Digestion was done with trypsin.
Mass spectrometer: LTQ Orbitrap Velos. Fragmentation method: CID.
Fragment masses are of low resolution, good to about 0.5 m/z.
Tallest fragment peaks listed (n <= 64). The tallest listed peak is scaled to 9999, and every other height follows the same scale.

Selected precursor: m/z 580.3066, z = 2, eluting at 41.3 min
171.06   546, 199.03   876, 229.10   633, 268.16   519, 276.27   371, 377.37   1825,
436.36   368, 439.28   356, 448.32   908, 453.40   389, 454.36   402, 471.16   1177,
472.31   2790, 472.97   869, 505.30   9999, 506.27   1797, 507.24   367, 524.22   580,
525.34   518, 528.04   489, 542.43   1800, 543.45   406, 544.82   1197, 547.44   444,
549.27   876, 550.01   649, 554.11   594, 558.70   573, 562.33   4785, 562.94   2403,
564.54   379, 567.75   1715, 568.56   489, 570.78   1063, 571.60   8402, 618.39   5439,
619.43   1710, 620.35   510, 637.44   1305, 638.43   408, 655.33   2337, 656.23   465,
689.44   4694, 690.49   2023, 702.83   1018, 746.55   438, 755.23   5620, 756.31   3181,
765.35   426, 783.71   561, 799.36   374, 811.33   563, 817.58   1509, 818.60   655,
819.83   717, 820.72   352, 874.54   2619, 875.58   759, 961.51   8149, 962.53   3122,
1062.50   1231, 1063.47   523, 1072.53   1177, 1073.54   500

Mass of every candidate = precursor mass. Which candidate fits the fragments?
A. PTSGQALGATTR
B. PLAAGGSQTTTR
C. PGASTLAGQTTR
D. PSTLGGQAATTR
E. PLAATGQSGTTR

A
Matching the b and y ions to the spectrum gives 15 for A, 6 for B, 8 for C, 6 for D and 6 for E.

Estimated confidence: 99%
Marked peaks: 171.06 a2, 199.03 b2, 268.16 b3-H2O, 276.27 y2, 377.37 y3, 448.32 y4, 454.36 b5-NH3, 471.16 b5, 472.31 y10-H2O^2+, 505.30 y5, 506.27 y5 iso1, 524.22 b6-H2O, 542.43 b6, 543.45 b6 iso1, 571.60 p-H2O^2+, 618.39 y6, 619.43 y6 iso1, 637.44 b7-H2O, 655.33 b7, 656.23 b7 iso1, 689.44 y7, 690.49 y7 iso1, 765.35 b9-H2O, 817.58 y8, 818.60 y8 iso1, 874.54 y9, 875.58 y9 iso1, 961.51 y10, 962.53 y10 iso1, 1062.50 y11, 1063.47 y11 iso1